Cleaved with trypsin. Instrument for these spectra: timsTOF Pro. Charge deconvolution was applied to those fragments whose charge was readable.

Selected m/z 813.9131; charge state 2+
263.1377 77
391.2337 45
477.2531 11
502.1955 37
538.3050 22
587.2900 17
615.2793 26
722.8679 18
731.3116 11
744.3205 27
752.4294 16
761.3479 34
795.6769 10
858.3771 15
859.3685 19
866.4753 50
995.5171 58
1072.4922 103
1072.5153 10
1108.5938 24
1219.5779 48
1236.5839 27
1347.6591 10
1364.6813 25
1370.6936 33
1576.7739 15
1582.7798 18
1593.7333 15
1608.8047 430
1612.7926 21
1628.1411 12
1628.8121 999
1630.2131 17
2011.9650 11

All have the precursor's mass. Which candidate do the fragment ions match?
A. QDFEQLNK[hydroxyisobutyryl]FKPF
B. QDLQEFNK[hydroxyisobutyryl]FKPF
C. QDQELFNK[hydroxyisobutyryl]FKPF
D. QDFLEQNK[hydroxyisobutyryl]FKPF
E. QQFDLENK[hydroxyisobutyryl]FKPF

E: QQFDLENK[hydroxyisobutyryl]FKPF. b and y ions matched: 8 for A, 8 for B, 8 for C, 8 for D and 11 for E.

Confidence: 0.90
Assigned peaks: 263.1377 y2 | 391.2337 y3 | 502.1955 b4-NH3 | 538.3050 y4 | 615.2793 b5-NH3 | 744.3205 b6-NH3 | 752.4294 y5 | 761.3479 b6 | 866.4753 y6 | 995.5171 y7 | 1072.4922 b8-NH3 | 1108.5938 y8 | 1236.5839 b9 | 1347.6591 b10-NH3 | 1364.6813 b10 | 1370.6936 y10